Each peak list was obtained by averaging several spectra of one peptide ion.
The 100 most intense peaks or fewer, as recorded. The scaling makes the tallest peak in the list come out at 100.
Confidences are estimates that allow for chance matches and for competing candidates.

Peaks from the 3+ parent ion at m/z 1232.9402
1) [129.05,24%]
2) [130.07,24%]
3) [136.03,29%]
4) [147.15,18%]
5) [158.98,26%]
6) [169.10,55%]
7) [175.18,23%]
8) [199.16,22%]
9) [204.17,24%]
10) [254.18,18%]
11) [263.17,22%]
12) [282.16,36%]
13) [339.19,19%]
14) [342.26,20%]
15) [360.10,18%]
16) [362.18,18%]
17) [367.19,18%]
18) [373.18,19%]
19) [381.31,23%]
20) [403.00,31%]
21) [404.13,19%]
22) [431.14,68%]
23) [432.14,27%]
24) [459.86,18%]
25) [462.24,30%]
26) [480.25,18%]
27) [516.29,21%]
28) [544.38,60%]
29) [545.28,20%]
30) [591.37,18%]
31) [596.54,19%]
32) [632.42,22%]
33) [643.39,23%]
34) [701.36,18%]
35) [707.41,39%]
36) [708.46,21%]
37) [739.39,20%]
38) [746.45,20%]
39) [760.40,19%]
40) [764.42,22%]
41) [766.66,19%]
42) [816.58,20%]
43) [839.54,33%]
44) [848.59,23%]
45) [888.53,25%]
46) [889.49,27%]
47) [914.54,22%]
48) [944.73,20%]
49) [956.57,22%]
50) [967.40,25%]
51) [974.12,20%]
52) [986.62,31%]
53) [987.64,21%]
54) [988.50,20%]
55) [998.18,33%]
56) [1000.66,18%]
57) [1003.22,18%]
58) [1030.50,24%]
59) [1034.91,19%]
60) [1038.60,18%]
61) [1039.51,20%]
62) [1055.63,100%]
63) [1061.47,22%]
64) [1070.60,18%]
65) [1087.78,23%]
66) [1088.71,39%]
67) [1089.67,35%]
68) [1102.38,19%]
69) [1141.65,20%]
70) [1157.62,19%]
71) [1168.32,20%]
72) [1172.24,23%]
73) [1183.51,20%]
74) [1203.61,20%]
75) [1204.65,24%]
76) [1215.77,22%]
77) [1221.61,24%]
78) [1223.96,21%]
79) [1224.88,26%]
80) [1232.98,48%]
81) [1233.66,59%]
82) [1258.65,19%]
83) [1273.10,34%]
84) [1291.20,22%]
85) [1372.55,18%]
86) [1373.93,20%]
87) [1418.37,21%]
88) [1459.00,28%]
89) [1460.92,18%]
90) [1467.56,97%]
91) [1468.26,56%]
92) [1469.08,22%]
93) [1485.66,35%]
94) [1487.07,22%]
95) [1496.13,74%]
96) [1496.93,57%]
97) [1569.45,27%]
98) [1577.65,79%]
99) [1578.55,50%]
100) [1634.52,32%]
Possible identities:
* M[+15.9949]DPAIYGPPESSITEAHITGQLNGLTVQQAVDEAK	99%
Modified residues: oxidation on M1; Molecular formula: C159H254N42O57S; Theoretical neutral mass: 3695.7989 Da; Share of listed intensity explained: 29%; Residues the ladder does not order: M1-D2, P8-Q21, L22-N23, G24-L25, T26-V27, A30-V31, D32-A34
Identified fragments: 1467.56 y28²⁺, 1577.65 y30²⁺, 1496.13 y29²⁺, 431.14 b4, 544.38 b5, 1088.71 y10, 707.41 b6, 1485.66 y14, 462.24 y4, 136.03 immonium Y, 432.14 b4+i, 888.53 y8, 764.42 b7, 632.42 y6, 263.17 b2, 708.46 b6+i, 746.45 b7-H2O, 545.28 b5+i, 342.26 b3-H2O, 1258.65 y12, 760.40 y7, 360.10 b3, 147.15 y1

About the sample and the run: Sample organism: Zea mays. Fragmented by HCD. Fragments were measured at unit resolution, so match them within 0.5 m/z.